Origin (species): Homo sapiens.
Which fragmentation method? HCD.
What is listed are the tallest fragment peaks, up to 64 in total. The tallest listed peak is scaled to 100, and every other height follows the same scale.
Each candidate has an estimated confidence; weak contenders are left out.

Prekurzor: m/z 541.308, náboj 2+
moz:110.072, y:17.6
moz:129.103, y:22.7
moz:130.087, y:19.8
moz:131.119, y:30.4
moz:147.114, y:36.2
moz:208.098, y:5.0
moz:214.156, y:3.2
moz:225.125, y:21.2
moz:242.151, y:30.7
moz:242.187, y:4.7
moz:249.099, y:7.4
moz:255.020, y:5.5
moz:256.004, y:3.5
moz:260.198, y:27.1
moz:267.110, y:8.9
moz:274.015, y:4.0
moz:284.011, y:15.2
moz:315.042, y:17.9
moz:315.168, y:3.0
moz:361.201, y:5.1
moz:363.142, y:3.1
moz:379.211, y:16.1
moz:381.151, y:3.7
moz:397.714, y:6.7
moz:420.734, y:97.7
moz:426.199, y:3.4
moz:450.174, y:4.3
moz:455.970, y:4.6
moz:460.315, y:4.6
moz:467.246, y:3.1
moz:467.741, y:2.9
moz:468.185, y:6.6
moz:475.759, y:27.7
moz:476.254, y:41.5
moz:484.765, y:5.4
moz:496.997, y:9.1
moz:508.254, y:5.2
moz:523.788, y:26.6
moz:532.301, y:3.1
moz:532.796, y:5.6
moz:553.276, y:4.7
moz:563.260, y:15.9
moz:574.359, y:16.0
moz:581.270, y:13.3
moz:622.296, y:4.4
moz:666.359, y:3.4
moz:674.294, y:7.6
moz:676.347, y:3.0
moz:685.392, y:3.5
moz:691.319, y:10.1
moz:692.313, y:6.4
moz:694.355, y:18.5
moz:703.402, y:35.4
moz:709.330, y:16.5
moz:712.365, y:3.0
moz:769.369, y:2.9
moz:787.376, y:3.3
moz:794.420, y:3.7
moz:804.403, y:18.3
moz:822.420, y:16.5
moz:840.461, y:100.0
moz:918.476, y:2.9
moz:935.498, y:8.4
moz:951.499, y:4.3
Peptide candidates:
* LQHENSILK	high
Mods: none
Chemical formula: C47H80N14O15
Monoisotopic mass: 1080.5928 Da
Bonds covered: 8 of 8
Species: Homo sapiens
Neutral mass: 1080.601 Da
Order taken from the database: none
Peak assignments:
moz:110.072, y:17.6, id:imm. H
moz:129.103, y:22.7, id:y1-H2O+
moz:130.087, y:19.8, id:y1-NH3+
moz:131.119, y:30.4, id:none
moz:147.114, y:36.2, id:y1+
moz:208.098, y:5.0, id:none
moz:214.156, y:3.2, id:a2+
moz:225.125, y:21.2, id:b2-NH3+
moz:242.151, y:30.7, id:b2+
moz:242.187, y:4.7, id:y2-H2O+
moz:249.099, y:7.4, id:int. HE-H2O
moz:255.020, y:5.5, id:none
moz:256.004, y:3.5, id:none
moz:260.198, y:27.1, id:y2+
moz:267.110, y:8.9, id:int. HE
moz:274.015, y:4.0, id:none
moz:284.011, y:15.2, id:none
moz:315.042, y:17.9, id:none
moz:315.168, y:3.0, id:int. NSI
moz:361.201, y:5.1, id:b3-H2O+
moz:363.142, y:3.1, id:int. HEN-H2O
moz:379.211, y:16.1, id:b3+
moz:381.151, y:3.7, id:int. HEN
moz:397.714, y:6.7, id:none
moz:420.734, y:97.7, id:y7++
moz:426.199, y:3.4, id:none
moz:450.174, y:4.3, id:none
moz:455.970, y:4.6, id:none
moz:460.315, y:4.6, id:y4+
moz:467.246, y:3.1, id:none
moz:467.741, y:2.9, id:none
moz:468.185, y:6.6, id:int. HENS
moz:475.759, y:27.7, id:y8-H2O++
moz:476.254, y:41.5, id:y8-NH3++
moz:484.765, y:5.4, id:y8++
moz:496.997, y:9.1, id:none
moz:508.254, y:5.2, id:b4+
moz:523.788, y:26.6, id:none
moz:532.301, y:3.1, id:prec-H2O++
moz:532.796, y:5.6, id:prec-NH3++
moz:553.276, y:4.7, id:none
moz:563.260, y:15.9, id:none
moz:574.359, y:16.0, id:y5+
moz:581.270, y:13.3, id:none
moz:622.296, y:4.4, id:b5+
moz:666.359, y:3.4, id:none
moz:674.294, y:7.6, id:none
moz:676.347, y:3.0, id:none
moz:685.392, y:3.5, id:y6-H2O+
moz:691.319, y:10.1, id:b6-H2O+
moz:692.313, y:6.4, id:none
moz:694.355, y:18.5, id:none
moz:703.402, y:35.4, id:y6+
moz:709.330, y:16.5, id:b6+
moz:712.365, y:3.0, id:none
moz:769.369, y:2.9, id:none
moz:787.376, y:3.3, id:none
moz:794.420, y:3.7, id:a7+
moz:804.403, y:18.3, id:b7-H2O+
moz:822.420, y:16.5, id:b7+
moz:840.461, y:100.0, id:y7+
moz:918.476, y:2.9, id:b8-NH3+
moz:935.498, y:8.4, id:b8+
moz:951.499, y:4.3, id:y8-NH3+